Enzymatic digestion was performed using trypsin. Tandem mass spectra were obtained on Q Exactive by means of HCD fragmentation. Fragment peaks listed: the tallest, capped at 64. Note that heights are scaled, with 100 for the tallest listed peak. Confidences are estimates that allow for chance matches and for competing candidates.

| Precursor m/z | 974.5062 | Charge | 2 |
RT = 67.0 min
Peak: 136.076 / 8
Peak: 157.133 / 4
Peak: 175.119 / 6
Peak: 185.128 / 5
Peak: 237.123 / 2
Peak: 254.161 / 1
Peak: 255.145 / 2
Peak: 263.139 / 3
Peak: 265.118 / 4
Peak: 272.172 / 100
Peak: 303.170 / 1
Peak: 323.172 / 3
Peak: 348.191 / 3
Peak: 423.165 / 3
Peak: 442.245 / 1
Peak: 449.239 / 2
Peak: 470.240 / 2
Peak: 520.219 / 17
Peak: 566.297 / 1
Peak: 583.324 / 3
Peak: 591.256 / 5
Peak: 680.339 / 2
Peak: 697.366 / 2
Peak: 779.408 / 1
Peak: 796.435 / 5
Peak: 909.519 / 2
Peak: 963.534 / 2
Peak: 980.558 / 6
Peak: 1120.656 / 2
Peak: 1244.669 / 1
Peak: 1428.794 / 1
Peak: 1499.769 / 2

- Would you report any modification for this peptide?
  Yes, this peptide carries trioxidation on C16.

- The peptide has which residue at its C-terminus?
  R = arginine.

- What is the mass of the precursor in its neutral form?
  1946.998 Da, the result of (m/z minus 1.00728) times 2.

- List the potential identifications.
  1) AIYTPGPAFLNVLAPC(+47.98)PR: 0.90

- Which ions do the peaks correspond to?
  136.076 (Y immonium) | 157.133 (a2) | 175.119 (y1) | 185.128 (b2) | 237.123 (internal-YT-CO) | 254.161 (y2-H2O) | 255.145 (y2-NH3) | 265.118 (internal-YT) | 272.172 (y2) | 323.172 (internal-PGPA) | 348.191 (b3) | 423.165 (y3) | 449.239 (b4) | 470.240 (internal-PGPAF) | 520.219 (y4) | 583.324 (internal-PGPAFL) | 591.256 (y5) | 1244.669 (b12) | 1428.794 (b14) | 1499.769 (y14)

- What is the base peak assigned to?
  m/z 272.172 = y2; the last 2 residues (PR), charge 1+.

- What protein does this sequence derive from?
  Thiamine pyrophosphate TPP-binding domain-containing protein (Cthe_2393, A3DI16, Acetivibrio thermocellus), residues 207 to 224.

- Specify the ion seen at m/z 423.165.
  For m/z 423.165, the assignment is y3: the last 3 residues (CPR), charge 1+.